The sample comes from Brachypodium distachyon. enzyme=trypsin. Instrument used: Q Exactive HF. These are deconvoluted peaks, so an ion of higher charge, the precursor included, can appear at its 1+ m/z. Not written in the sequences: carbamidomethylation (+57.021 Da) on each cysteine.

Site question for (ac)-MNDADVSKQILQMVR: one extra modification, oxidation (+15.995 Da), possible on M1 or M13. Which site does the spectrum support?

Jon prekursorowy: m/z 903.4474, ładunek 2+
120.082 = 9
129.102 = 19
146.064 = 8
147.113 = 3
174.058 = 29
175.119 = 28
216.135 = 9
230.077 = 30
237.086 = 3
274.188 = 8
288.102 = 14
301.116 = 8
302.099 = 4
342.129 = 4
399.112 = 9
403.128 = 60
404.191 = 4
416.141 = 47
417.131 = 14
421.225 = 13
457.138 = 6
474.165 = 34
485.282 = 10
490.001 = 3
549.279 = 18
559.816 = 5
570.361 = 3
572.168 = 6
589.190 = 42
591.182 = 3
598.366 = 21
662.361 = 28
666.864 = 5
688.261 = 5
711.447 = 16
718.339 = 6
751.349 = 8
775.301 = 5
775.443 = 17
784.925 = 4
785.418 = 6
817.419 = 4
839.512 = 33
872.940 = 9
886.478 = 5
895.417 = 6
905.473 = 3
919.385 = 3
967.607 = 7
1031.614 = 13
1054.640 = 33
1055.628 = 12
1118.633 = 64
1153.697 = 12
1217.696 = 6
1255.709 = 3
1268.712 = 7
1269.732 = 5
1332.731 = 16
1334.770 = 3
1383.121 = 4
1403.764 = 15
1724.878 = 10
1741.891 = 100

There is a fit between b_3 at 403.128, b_5 at 589.190 and y_9 at 1118.633 and M13, and none between b_3 at 403.128, b_5 at 589.190 and y_9 at 1118.633 and M1. The site is M13, that is, (ac)-MNDADVSKQILQM(ox)VR.

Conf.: very strong
Peak annotations:
* 1118.633 = y_9
* 403.128 = b_3
* 416.141 = int. NDAD
* 589.190 = b_5
* 474.165 = b_4
* 1054.640 = y_9-CH4SO
* 839.512 = y_7-CH4SO
* 230.077 = int. ND
* 174.058 = b_1
* 662.361 = y_5
* 175.119 = y_1
* 598.366 = y_5-CH4SO
* 549.279 = y_4
* 775.443 = y_6
* 1332.731 = y_11
* 711.447 = y_6-CH4SO
* 1403.764 = y_12
* 288.102 = b_2
* 1031.614 = y_8
* 421.225 = y_3
* 1153.697 = y_10-CH4SO
* 485.282 = y_4-CH4SO
* 216.135 = int. SK
* 146.064 = a_1
* 301.116 = int. NDA
* 274.188 = y_2
* 967.607 = y_8-CH4SO
* 1217.696 = y_10
* 572.168 = b_5-NH3
* 457.138 = b_4-NH3
* 559.816 = y_9²⁺
* 666.864 = y_11²⁺
* 688.261 = b_6
* 886.478 = y_7-NH3
* 775.301 = b_7
* 302.099 = int. DAD
* 404.191 = y_3-NH3